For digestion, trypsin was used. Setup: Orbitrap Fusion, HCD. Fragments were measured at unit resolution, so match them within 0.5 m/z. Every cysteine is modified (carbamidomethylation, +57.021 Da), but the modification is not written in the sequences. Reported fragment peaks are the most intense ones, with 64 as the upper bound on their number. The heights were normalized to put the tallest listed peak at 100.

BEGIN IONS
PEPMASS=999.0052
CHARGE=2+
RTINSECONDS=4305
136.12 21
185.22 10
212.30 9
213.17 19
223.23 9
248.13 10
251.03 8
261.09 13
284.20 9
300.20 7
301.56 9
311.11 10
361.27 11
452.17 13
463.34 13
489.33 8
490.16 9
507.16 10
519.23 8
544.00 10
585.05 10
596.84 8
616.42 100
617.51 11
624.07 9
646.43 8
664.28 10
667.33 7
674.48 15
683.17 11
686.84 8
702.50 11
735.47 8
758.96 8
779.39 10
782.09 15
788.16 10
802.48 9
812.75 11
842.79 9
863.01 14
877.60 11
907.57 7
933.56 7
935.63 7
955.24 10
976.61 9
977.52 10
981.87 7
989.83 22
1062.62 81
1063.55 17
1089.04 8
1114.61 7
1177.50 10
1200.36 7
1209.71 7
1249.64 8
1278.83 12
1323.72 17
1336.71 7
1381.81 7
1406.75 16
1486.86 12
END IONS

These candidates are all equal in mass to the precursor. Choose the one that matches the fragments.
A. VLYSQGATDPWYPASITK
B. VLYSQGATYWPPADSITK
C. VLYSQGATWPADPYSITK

Option A, VLYSQGATDPWYPASITK.

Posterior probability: 0.99
Fragment assignments: imm. Y (136.12), a2 (185.22), b2 (213.17), y2 (248.13), y3 (361.27), b4 (463.34), y5 (519.23), y6 (616.42), y6 iso1 (617.51), b7-NH3 (702.50), y14-H2O^2+ (758.96), y7 (779.39), b8-H2O (802.48), a9 (907.57), b9 (935.63), y9 (1062.62), y9 iso1 (1063.55), y10 (1177.50), y11 (1278.83), b12 (1381.81), y13 (1406.75)